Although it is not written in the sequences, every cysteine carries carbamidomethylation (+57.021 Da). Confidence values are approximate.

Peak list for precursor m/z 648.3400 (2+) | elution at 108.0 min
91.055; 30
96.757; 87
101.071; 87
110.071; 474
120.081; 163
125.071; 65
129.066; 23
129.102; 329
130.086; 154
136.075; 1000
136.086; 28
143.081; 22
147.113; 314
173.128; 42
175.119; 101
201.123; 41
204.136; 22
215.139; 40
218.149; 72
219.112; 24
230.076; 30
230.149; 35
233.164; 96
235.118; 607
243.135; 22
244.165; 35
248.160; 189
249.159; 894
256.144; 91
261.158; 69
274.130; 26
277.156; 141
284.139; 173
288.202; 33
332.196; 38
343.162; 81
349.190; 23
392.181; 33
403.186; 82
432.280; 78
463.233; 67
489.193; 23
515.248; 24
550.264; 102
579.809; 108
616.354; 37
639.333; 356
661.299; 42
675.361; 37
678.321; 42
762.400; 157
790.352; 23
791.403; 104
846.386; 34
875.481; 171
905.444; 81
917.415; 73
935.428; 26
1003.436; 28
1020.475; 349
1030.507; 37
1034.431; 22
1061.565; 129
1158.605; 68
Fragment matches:
mz,ion
147.113,y1 +K
248.160,y2 +T
432.280,y4 +AL
675.361,y7 +GGE
762.400,y8 +S
875.481,y9 +I
1061.565,y10 +W
1158.605,y11 +P
579.809,y11^2+
235.118,b2 +HP
935.428,b9
129.102,y1-H2O
130.086,y1-NH3
230.149,y2-H2O
403.186,b3-H2O
846.386,b8-H2O
917.415,b9-H2O
1030.507,b10-H2O
639.333,precursor-H2O^2+
110.071,imm H
Peptide call: HPWISGGEALTK (confidence 99%)
Modified residues: none
Molecular formula: C59H90N16O17
Theoretical neutral mass: 1294.6670 Da
Matched intensity: 43%
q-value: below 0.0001
Source protein: Protein kinase domain-containing protein (TRIADDRAFT_49758, B3RID6)
Residues: 269-280
Residues the ladder does not order: G6-E8
Likely also present: YIDNLQSNMAK, 2+, precursor 648.82. Ions: y2 218.149, b2 277.156, y3 349.190, b3 392.181, y4 463.233, y5 550.264, y6 678.321, y7 791.403, y8 905.444, y9 1020.475

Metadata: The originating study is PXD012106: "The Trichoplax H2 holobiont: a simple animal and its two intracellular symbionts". This sample is of Trichoplax sp. H2 origin. The sample: material: whole animals. The sample was digested using trypsin. Instrument used: Q Exactive. Fragmentation used: HCD.